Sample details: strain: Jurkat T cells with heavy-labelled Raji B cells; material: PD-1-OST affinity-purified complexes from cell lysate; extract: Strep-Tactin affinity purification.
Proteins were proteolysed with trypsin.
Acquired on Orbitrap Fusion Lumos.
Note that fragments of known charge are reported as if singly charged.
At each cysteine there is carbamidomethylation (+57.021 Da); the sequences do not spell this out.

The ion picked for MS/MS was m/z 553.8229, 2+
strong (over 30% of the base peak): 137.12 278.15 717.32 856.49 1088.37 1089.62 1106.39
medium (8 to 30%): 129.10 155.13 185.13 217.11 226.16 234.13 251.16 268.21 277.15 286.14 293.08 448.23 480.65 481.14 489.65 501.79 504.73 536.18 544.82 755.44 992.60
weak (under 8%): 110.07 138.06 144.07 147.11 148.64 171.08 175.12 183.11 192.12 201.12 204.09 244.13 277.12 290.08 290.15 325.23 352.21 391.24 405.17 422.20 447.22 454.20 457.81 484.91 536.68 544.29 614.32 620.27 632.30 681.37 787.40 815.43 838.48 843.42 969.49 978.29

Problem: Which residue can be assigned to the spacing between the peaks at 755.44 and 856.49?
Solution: The residue matching the gap of 101.05 is threonine (T), residue mass 101.05.

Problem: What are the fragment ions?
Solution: y1 +K[Label:13C(6)15N(2)] at 155.13, y2 +A at 226.16, y7 at 755.44, y8 +T at 856.49, y9 +K[Label:13C(6)15N(2)] at 992.60, b2 +NK[Label:13C(6)15N(2)] at 251.16, b3 +T at 352.21, y1-H2O at 137.12, y8-H2O at 838.48, b2-NH3 at 234.13, parent-H2O^2+ at 544.82

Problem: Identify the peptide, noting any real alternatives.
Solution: NK[Label:13C(6)15N(2)]TESSLLAK[Label:13C(6)15N(2)]
Confidence: confident

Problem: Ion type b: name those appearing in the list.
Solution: b2 and b3.

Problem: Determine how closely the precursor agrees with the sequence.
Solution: Theoretical m/z = 553.8230, thus error = -0.1 ppm.

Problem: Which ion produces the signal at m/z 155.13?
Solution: The signal at m/z 155.13 is annotated y1: the last residue (K), charge 1+.